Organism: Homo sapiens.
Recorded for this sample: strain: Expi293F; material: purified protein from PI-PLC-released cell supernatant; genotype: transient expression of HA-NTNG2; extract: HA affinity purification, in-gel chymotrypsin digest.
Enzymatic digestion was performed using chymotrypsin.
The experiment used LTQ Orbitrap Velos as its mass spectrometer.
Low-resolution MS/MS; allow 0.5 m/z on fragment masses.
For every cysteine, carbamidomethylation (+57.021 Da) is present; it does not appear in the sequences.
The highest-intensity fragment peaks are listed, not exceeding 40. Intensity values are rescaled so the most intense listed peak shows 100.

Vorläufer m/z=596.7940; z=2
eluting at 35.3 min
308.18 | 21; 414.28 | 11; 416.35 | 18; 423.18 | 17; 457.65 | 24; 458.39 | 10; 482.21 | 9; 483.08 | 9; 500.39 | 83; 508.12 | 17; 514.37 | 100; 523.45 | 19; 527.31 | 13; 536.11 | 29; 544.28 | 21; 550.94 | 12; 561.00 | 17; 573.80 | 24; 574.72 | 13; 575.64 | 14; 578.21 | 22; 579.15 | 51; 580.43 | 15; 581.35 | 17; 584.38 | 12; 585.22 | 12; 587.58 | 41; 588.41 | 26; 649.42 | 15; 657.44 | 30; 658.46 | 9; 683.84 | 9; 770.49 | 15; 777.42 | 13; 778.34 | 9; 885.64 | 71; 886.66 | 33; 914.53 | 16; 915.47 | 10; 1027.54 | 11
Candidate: FCDILQHIF (99%)
Modified residues: only the fixed ones
Backbone bonds with an ion: 8 of 8
Protein match: Exportin-1 (XPO1, O14980)
Location: 919-927
Species: Homo sapiens
Precursor neutral mass: 1191.573 Da
Annotation:
416.35 → y3
544.28 → y4
657.44 → y5
770.49 → y6
885.64 → y7
523.45 → y8^2
308.18 → b2
423.18 → b3
536.11 → b4
649.42 → b5
777.42 → b6
914.53 → b7
1027.54 → b8
527.31 → y4-17
514.37 → b8^2 or y8-18^2
587.58 → precursor-18^2
658.46 → y5+i
886.66 → y7+i
915.47 → b7+i